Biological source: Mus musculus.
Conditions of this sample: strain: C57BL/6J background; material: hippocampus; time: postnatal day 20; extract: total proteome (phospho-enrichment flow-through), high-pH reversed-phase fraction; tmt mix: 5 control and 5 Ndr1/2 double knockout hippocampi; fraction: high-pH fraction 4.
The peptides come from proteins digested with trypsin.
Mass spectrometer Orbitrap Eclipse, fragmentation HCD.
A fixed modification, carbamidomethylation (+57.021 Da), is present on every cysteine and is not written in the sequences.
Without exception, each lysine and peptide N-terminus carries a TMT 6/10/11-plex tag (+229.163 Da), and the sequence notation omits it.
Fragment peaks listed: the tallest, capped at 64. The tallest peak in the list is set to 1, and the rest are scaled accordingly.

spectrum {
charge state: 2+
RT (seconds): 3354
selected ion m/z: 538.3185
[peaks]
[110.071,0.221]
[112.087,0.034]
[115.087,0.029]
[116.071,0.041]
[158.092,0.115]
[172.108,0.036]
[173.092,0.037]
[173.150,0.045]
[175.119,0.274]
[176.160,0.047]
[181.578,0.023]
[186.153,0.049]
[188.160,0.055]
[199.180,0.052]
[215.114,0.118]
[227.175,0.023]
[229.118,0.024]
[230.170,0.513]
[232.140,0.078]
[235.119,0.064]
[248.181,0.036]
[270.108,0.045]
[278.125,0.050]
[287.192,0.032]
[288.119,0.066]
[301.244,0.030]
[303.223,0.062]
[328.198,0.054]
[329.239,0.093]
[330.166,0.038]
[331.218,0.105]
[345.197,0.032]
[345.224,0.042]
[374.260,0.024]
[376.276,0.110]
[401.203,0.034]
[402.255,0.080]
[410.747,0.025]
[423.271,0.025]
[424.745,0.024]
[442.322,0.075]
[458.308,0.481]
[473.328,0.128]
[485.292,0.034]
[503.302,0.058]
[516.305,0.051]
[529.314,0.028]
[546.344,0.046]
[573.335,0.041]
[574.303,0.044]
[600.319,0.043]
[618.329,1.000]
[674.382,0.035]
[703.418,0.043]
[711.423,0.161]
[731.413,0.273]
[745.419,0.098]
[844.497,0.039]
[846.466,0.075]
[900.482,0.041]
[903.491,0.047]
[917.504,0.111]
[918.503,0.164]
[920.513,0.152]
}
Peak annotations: 112.087 (Imm-R-NH3), 158.092 (y1-NH3), 173.092 (int AT), 175.119 (y1), 199.180 (int LI-CO), 215.114 (y2-NH3), 227.175 (int LI), 229.118 (int DL), 230.170 (intact tag), 232.140 (y2), 270.108 (int ATD-H2O), 288.119 (int ATD), 303.223 (a1), 328.198 (y3-NH3), 330.166 (int TDL), 331.218 (b1), 345.224 (y3), 374.260 (a2), 401.203 (int ATDL), 402.255 (b2), 458.308 (y4), 485.292 (b3-H2O), 503.302 (b3), 529.314 (precursor-H2O^2), 573.335 (y5), 600.319 (b4-H2O), 618.329 (b4), 674.382 (y6), 703.418 (a5), 731.413 (b5), 745.419 (y7), 844.497 (b6)
Rank 1: TATDLIGR
Probability correct: 99%
Next best: none found
Precursor error: -1.1 ppm | Source protein: WD repeat-containing protein 7 (Wdr7, Q920I9) | Location: 1199-1206 | Order not shown by the fragments: none